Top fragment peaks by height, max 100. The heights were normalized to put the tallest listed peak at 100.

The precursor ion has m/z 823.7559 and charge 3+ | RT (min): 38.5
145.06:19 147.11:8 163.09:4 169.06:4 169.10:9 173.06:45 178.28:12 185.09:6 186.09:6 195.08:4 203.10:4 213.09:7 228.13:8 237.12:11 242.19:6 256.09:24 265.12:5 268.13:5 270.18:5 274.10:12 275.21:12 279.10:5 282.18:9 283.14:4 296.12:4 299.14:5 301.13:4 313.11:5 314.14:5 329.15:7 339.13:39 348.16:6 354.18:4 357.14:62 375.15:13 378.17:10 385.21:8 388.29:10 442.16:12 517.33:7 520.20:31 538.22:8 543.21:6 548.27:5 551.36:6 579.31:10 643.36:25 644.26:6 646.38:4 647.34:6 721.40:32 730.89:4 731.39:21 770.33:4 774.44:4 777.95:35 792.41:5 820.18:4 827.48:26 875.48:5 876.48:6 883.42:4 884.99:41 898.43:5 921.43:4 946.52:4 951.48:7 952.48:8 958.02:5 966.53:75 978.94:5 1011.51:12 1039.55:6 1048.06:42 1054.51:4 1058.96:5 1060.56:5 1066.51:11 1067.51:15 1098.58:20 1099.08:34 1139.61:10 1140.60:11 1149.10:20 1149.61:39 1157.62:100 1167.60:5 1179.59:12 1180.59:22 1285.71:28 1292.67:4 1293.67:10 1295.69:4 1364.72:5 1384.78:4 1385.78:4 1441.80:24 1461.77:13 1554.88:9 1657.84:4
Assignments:
147.11 y1
275.21 y2
388.29 y3
517.33 y4
646.38 y5
774.44 y6
875.48 y7
946.52 y8
1060.56 y9
1157.62 y10
579.31 y10++
1285.71 y11
643.36 y11++
1384.78 y12
1441.80 y13
721.40 y13++
1554.88 y14
777.95 y14++
827.48 y15++
884.99 y16++
966.53 y17++
1048.06 y18++
1098.58 y19++
1149.10 y20++
173.06 b1
274.10 b2
375.15 b3
538.22 b4
1139.61 y10-H2O
876.48 y16-NH3++
958.02 y17-NH3++
1039.55 y18-NH3++
256.09 b2-H2O
357.14 b3-H2O
520.20 b4-H2O
145.06 a1
185.09 int(TT-H2O)
186.09 int(NA)
203.10 int(TT)
237.12 int(TY-CO)
242.19 int(LK)
265.12 int(TY)
270.18 int(VLG)
279.10 int(YD)
283.14 int(PNA)
378.17 int(YDV)
385.21 int(DVLG)
442.16 int(YYD)
543.21 int(TYYD)
1099.08 y19++ M+1
1140.60 y10-H2O M+1
1149.61 y20++ M+1
1385.78 y12 M+1
Proposed peptides:
#1 (+43.01)-ETTYYDVLGVKPNATQEELKK (0.90)
PTMs: carbamylation on the N-terminus
Elemental formula: C109H173N27O38
Monoisotopic mass: 2468.2435 Da
Precursor mass error: +1.0 ppm
Explained intensity: 73%
Cleavages seen: 20 of 20
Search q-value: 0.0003
Order not shown by the fragments: none

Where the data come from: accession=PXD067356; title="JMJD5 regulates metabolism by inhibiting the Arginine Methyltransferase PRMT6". Organisms in this study: Homo sapiens and Mus musculus. Sample conditions: genotype: JMJD5 catalytically dead mutant. Proteins were subjected to digestion with trypsin. Run on Orbitrap Fusion Lumos, fragmented with HCD.